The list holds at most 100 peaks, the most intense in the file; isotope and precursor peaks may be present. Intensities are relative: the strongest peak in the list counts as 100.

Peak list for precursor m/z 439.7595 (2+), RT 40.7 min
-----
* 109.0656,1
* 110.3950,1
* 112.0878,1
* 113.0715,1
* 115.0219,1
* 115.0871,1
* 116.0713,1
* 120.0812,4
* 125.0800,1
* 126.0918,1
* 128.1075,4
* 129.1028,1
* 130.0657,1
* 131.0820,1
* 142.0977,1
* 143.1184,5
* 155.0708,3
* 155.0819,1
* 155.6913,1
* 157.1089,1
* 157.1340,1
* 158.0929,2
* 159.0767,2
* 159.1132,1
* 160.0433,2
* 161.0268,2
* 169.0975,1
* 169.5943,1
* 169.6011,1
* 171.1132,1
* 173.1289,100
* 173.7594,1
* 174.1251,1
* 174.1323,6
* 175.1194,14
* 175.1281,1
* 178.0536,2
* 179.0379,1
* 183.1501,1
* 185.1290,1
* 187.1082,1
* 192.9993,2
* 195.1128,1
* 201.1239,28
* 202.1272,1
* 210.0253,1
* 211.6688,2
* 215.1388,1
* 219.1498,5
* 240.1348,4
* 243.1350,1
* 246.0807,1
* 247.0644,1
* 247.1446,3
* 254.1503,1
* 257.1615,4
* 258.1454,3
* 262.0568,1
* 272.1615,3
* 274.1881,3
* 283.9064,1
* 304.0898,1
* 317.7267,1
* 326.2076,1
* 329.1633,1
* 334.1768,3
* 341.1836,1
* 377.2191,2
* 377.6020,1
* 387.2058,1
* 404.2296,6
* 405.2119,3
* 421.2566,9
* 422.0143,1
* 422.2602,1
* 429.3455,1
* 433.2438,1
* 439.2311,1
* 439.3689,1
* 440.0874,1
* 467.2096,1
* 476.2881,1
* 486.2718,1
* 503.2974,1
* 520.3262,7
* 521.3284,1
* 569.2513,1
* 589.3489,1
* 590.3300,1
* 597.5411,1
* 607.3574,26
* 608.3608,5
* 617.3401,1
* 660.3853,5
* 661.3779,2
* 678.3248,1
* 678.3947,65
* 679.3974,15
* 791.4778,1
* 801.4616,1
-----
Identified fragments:
175.1194	y1
274.1881	y2
421.2566	y3
520.3262	y4
607.3574	y5
678.3947	y6
791.4778	y7
201.1239	b2
272.1615	b3
157.1089	y1-H2O
158.0929	y1-NH3
257.1615	y2-NH3
404.2296	y3-NH3
503.2974	y4-NH3
589.3489	y5-H2O
590.3300	y5-NH3
660.3853	y6-H2O
254.1503	b3-H2O
341.1836	b4-H2O
173.1289	a2
131.0820	internal AS-CO
157.1340	internal LA-CO
159.0767	internal AS
159.1132	internal SV-CO
169.0975	internal SV-H2O
185.1290	internal LA
187.1082	internal SV
219.1498	internal VF-CO
240.1348	internal ASV-H2O
247.1446	internal VF
258.1454	internal ASV
334.1768	internal SVF
405.2119	internal ASVF
433.2438	internal SVFV
112.0878	imm. R-NH3
120.0812	imm. F
174.1323	a2 13C
202.1272	b2 13C
422.2602	y3 13C
521.3284	y4 13C
608.3608	y5 13C
679.3974	y6 13C
Match: SLASVFVR
Assignment confidence: 0.99
Close rivals: nothing close
Formula: C40H67N11O11; Share of listed intensity explained: 86%; Bonds covered: 7 of 7; Protein: Histone deacetylase 4 (HDAC4, P56524); Specificity: one end was not made by the enzyme; Order not fixed by the main ion series: none

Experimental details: Species of origin: Homo sapiens. Cleavage enzyme: trypsin. Fragmentation technique: HCD.